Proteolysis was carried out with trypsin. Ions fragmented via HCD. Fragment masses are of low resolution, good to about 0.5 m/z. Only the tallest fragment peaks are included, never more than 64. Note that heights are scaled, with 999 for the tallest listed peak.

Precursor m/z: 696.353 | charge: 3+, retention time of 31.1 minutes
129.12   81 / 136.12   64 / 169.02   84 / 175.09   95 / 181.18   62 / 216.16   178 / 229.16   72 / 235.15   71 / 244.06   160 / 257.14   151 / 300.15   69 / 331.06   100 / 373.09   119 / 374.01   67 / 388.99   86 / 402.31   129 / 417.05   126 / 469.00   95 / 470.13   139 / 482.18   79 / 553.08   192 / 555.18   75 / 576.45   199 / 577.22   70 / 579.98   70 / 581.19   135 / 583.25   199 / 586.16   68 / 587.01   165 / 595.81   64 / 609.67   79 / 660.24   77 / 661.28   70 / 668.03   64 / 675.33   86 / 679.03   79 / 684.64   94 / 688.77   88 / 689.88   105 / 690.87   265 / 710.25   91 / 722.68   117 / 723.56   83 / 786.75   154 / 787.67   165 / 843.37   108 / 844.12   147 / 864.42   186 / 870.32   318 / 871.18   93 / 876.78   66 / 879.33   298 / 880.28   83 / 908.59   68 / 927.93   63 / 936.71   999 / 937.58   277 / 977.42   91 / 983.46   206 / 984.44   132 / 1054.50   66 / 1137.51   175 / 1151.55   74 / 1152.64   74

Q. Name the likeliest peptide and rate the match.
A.
  SQDAIKRHPALC[Carbamidomethyl]EVFC[Carbamidomethyl]R (firm)

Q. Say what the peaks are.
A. 936.71: y15(2+), 870.32: y6, 879.33: y14(2+), 983.46: y7, 576.45: y9(2+), 553.08: b10(2+), 216.16: b2, 786.75: y12(2+), 581.19: y4, 984.44: y7 isotope, 402.31: b4, 843.37: y13(2+), 331.06: b3, 469.00: b8(2+), 175.09: y1, 871.18: y6 isotope, 710.25: y5, 482.18: y3, 609.67: b11(2+), 1151.55: y9, 1054.50: y8

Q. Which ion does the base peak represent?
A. m/z 936.71 is assigned as y15(2+), that is, the last 15 residues (DAIKRHPALCEVFCR), charge 2+.

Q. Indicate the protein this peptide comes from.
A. Glutathione hydrolase 1 proenzyme (GGT1, P20735), residues 180 to 196 (shared; other genes: 5).